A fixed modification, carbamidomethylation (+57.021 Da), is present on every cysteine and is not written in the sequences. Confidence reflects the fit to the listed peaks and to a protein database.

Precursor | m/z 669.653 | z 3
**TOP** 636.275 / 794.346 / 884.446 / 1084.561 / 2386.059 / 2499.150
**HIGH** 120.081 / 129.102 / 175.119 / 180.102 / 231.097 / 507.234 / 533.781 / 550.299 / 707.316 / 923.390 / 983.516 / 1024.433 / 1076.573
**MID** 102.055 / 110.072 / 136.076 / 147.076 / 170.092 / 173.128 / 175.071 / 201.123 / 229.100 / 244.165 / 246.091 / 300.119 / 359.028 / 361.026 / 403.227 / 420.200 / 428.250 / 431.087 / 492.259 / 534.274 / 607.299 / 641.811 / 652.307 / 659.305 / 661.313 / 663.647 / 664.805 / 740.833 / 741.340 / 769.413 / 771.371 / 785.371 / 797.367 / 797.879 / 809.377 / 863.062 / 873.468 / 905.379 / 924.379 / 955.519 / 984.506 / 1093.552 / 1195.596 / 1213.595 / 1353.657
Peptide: LQRELEDVTESAESMNR
Certainty: near certain, 99%
Calculated monoisotopic mass: 2005.9375 Da
Bond coverage: 11 of 16
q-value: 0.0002
Species: Homo sapiens
Fragment annotation: y1 175.119, y3 420.200, y4 507.234, y5 636.275, y6 707.316, y7 794.346, y8 923.390, y9 1024.433, y13^2 740.833, b6 769.413, b7 884.446, b8 983.516, b8^2 492.259, b9 1084.561, b10 1213.595, b10^2 607.299, y8-18 905.379, b9-18^2 533.781, b9-17^2 534.274, b10-18 1195.596, b11-18^2 641.811, b12-18 1353.657, b14-18^2 785.371, a8 955.519, parent-18^3 663.647, int. VT-28 173.128, int. VT 201.123, int. TE 231.097, int. MN 246.091, E immonium 102.055, y13^2 M+1 741.340

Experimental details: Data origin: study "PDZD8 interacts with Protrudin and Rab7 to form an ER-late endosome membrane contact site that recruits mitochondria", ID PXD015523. Material from Homo sapiens was analysed. The sample: strain: HCT116; material: cells; treatment: DSP crosslinking; extract: immunoprecipitation, on-bead tryptic digest. Digestion protease: trypsin. Note that the instrument was Q Exactive Plus. Fragment peaks have been charge-reduced to 1+ wherever their charge could be determined.